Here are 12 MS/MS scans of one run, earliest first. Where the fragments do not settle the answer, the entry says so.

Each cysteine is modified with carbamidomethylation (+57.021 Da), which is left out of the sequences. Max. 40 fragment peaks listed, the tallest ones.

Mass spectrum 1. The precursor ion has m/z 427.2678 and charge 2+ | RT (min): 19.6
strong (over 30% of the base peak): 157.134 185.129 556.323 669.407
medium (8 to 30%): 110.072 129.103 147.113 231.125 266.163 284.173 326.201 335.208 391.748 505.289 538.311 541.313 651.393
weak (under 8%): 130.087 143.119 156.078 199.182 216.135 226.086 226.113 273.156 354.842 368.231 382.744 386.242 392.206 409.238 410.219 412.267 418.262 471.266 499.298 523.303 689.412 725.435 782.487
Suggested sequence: ALLGSKHK (confidence 99%)
Fragment matches: 147.113 y1 +K, 284.173 y2 +H, 412.267 y3 +K, 499.298 y4 +S, 556.323 y5 +G, 669.407 y6 +L, 335.208 y6^2, 782.487 y7 +L, 391.748 y7^2, 185.129 b2 +AL, 129.103 y1-H2O, 130.087 y1-NH3, 266.163 y2-H2O, 538.311 y5-H2O, 651.393 y6-H2O, 326.201 y6-H2O^2, 382.744 y7-H2O^2, 689.412 b7-H2O, 157.134 a2, 418.262 precursor-H2O^2, 216.135 internal-SK, 273.156 internal-GSK, 386.242 internal-LGSK, 410.219 internal-GSKH, 110.072 Imm-H

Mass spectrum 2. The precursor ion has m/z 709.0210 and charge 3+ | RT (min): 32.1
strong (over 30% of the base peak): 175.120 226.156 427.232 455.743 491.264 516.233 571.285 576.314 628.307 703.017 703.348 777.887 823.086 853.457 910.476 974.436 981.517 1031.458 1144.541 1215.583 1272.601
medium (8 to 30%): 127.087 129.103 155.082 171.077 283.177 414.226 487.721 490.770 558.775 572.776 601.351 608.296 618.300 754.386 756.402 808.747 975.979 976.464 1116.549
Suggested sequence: NPEKIDRMCALFTDLSSK (confidence 60%) / anything else (confidence 40%)
Fragment matches: 910.476 y8, 455.743 y8^2, 981.517 y9 +A, 491.264 y9^2, 571.285 y10^2 +C, 1272.601 y11 +M, 853.457 b7, 427.232 b7^2, 1144.541 b9 +MC, 572.776 b9^2, 1215.583 b10 +A, 129.103 y1-H2O, 703.017 precursor-H2O^3, 703.348 precursor-NH3^3

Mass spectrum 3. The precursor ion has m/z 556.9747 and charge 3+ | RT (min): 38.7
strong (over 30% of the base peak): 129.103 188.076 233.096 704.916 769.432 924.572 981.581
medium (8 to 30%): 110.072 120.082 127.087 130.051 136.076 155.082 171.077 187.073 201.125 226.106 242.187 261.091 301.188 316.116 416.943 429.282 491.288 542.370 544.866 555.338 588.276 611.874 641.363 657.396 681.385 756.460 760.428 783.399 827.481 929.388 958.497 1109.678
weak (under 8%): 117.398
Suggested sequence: MEGELKGPAVDIKGPK (confidence 99%)
Fragment matches: 301.188 y3 +GPK, 429.282 y4 +K, 542.370 y5 +I, 657.396 y6 +D, 756.460 y7 +V, 981.581 y10 +GPA, 491.288 y10^2, 1109.678 y11 +K, 555.338 y11^2, 611.874 y12^2 +L, 704.916 y14^2 +GE, 769.432 y15^2 +E, 261.091 b2 +ME, 129.103 y1-H2O, 760.428 y15-H2O^2, 233.096 a2, 127.087 internal-GP-CO, 155.082 internal-GP, 187.073 internal-EG, 242.187 internal-LK, 316.116 internal-EGE

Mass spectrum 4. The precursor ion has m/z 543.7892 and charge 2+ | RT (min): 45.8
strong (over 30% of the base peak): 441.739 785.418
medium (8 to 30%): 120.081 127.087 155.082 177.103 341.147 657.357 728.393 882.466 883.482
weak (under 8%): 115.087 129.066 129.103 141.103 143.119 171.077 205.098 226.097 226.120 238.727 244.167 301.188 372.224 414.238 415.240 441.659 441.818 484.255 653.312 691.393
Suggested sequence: GFPGADGIAGPK (confidence 90%)
Fragment matches: 244.167 y2 +PK, 301.188 y3 +G, 372.224 y4 +A, 657.357 y7 +DGI, 728.393 y8 +A, 785.418 y9 +G, 882.466 y10 +P, 441.739 y10^2, 205.098 b2 +GF, 129.103 y1-H2O, 177.103 a2, 127.087 internal-PG-CO, 129.066 internal-GA, 155.082 internal-PG, 226.120 internal-PGA, 341.147 internal-PGAD, 120.081 Imm-F

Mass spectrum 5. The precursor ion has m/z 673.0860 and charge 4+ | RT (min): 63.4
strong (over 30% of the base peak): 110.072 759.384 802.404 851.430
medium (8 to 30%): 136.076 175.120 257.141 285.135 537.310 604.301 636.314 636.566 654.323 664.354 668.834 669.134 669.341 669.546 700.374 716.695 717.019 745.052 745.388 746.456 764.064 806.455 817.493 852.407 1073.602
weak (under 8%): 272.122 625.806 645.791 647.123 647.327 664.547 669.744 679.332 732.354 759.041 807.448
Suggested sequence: HFDQSYRNIETRYLLQEYSAR (confidence 90%)
Fragment matches: 175.120 y1 +R, 700.374 y11^2, 764.064 y18^3, 802.404 y19^3 +D, 851.430 y20^3 +F, 285.135 b2 +HF, 645.791 b10^2, 257.141 a2, 668.834 precursor-NH3^4, 110.072 Imm-H, 136.076 Imm-Y

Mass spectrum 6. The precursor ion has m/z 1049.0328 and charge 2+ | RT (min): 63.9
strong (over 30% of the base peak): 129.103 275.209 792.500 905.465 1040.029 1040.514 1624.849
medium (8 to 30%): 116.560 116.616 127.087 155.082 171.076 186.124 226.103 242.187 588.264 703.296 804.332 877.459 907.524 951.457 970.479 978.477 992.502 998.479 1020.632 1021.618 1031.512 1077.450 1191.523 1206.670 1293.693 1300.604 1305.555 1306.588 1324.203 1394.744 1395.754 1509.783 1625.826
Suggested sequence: TGEGKDDTSGELDFSGLLKK (confidence 90%)
Fragment matches: 275.209 y2 +KK, 792.500 y7, 907.524 y8 +D, 1206.670 y11 +GEL, 1293.693 y12 +S, 1394.744 y13 +T, 1509.783 y14 +D, 905.465 y17^2 +GKD, 998.479 y19^2 +GE, 588.264 b6, 703.296 b7 +D, 804.332 b8 +T, 1077.450 b11 +SGE, 1305.555 b13 +LD, 129.103 y1-H2O, 1040.029 precursor-H2O^2, 1040.514 precursor-NH3^2, 186.124 internal-GK, 242.187 internal-LK, 1395.754 y13 iso1

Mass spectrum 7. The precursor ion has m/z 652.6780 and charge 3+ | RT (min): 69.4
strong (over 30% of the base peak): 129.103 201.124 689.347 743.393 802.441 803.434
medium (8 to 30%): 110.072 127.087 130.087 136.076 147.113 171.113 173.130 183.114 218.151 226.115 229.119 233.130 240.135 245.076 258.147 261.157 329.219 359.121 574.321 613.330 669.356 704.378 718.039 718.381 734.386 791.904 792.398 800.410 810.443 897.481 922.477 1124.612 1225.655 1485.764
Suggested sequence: LSGVNPYTNLSHLDIANK (confidence 99%)
Fragment matches: 147.113 y1 +K, 261.157 y2 +N, 810.443 y7, 897.481 y8 +S, 1124.612 y10 +NL, 1225.655 y11 +T, 613.330 y11^2, 1485.764 y13 +PY, 743.393 y13^2, 800.410 y14^2 +N, 201.124 b2 +LS, 258.147 b3 +G, 129.103 y1-H2O, 130.087 y1-NH3, 734.386 y13-H2O^2, 791.904 y14-NH3^2, 183.114 b2-H2O, 240.135 b3-H2O, 173.130 a2, 229.119 internal-LD, 110.072 Imm-H, 136.076 Imm-Y, 792.398 y14-NH3^2 iso1

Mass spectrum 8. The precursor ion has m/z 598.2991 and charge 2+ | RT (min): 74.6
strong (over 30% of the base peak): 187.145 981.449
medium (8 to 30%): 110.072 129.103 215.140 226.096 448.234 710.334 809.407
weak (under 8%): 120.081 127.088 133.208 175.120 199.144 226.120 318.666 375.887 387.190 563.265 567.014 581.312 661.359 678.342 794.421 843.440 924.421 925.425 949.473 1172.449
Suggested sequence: TLGDVFDCIR (confidence 99%)
Fragment matches: 175.120 y1 +R, 448.234 y3 +CI, 563.265 y4 +D, 710.334 y5 +F, 809.407 y6 +V, 924.421 y7 +D, 981.449 y8 +G, 215.140 b2 +TL, 387.190 b4 +GD, 187.145 a2, 120.081 Imm-F

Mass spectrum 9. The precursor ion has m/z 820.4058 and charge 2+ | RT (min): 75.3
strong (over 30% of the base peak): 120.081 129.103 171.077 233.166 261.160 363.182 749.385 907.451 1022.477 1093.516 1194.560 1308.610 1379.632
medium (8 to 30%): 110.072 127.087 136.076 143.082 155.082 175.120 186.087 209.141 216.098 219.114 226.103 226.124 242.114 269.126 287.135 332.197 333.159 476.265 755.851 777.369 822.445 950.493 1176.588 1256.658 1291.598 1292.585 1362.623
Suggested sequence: IFANTADSACLLGMR (confidence 99%)
Fragment matches: 175.120 y1 +R, 363.182 y3 +GM, 476.265 y4 +L, 749.385 y6 +CL, 907.451 y8 +SA, 1022.477 y9 +D, 1093.516 y10 +A, 1194.560 y11 +T, 1308.610 y12 +N, 1379.632 y13 +A, 261.160 b2 +IF, 332.197 b3 +A, 1362.623 y13-NH3, 233.166 a2, 186.087 internal-AN, 216.098 internal-NT, 219.114 internal-FA, 269.126 internal-ANT-H2O, 287.135 internal-ANT, 333.159 internal-FAN, 120.081 Imm-F

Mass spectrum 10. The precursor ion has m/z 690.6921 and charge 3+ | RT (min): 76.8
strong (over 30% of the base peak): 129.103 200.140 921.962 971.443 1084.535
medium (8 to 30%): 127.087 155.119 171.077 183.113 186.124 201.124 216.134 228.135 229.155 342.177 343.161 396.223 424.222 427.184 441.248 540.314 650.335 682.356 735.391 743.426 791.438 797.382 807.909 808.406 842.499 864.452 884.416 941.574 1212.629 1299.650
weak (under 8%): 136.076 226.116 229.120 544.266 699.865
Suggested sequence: NIDLSEVSKLSSDSTTAFR (confidence 90%)
Fragment matches: 682.356 y6, 797.382 y7 +D, 884.416 y8 +S, 971.443 y9 +S, 1084.535 y10 +L, 1212.629 y11 +K, 1299.650 y12 +S, 650.335 y12^2, 699.865 y13^2 +V, 807.909 y15^2 +SE, 864.452 y16^2 +L, 921.962 y17^2 +D, 228.135 b2 +NI, 343.161 b3 +D, 200.140 a2, 183.113 internal-LS-H2O, 201.124 internal-LS, 216.134 internal-SK, 229.120 internal-ID, 808.406 y15^2 iso1
Probable co-eluting peptide: LGGNVVVSLEGKPL, charge 2, m/z 691.41; its peaks: 229.155 y2, 342.177 b4, 441.248 b5, 540.314 b6, 842.499 y8, 941.574 y9

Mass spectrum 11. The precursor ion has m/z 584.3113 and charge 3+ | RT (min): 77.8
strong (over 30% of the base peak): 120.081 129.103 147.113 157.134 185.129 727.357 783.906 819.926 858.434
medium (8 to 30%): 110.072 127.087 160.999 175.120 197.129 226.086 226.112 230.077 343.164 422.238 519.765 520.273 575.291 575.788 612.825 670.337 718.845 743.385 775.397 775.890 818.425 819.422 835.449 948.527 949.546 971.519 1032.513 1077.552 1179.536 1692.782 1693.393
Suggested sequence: LAINDFELARADFQK (confidence 99%)
Fragment matches: 147.113 y1 +K, 422.238 y3 +FQ, 835.449 y7, 948.527 y8 +L, 612.825 y10^2 +FE, 670.337 y11^2 +D, 727.357 y12^2 +N, 783.906 y13^2 +I, 819.422 y14^2 +A, 185.129 b2 +LA, 129.103 y1-H2O, 818.425 y7-NH3, 718.845 y12-NH3^2, 775.397 y13-NH3^2, 157.134 a2, 230.077 internal-ND, 343.164 internal-IND, 120.081 Imm-F, 819.926 y14^2 iso1

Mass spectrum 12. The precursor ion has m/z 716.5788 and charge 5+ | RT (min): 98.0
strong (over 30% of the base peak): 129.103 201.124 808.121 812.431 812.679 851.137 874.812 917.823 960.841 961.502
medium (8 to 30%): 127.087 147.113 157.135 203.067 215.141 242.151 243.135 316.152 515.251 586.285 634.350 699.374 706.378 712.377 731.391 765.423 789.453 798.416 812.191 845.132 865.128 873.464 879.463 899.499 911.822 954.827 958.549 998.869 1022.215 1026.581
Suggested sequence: SDIQAALEEAEGALEHEESKTLRIQLELSQIK (confidence 90%)
Fragment matches: 147.113 y1 +K, 1026.581 y17^2, 808.121 y21^3, 851.137 y22^3 +E, 874.812 y23^3 +A, 917.823 y24^3 +E, 960.841 y25^3 +E, 1022.215 y27^3 +AL, 203.067 b2 +SD, 316.152 b3 +I, 515.251 b5 +QA, 586.285 b6 +A, 699.374 b7 +L, 954.827 b26^3, 129.103 y1-H2O, 201.124 internal-LS, 215.141 internal-TL, 242.151 internal-IQ, 243.135 internal-LE

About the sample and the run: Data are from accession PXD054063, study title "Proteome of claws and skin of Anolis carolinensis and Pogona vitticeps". Species listed for the study: Anolis carolinensis and Pogona vitticeps. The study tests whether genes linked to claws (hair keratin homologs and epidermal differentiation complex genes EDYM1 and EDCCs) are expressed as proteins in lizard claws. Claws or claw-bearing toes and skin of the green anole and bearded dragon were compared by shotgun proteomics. Cleaved with trypsin. Fragmentation was carried out by HCD, with Orbitrap Exploris 480 as the instrument.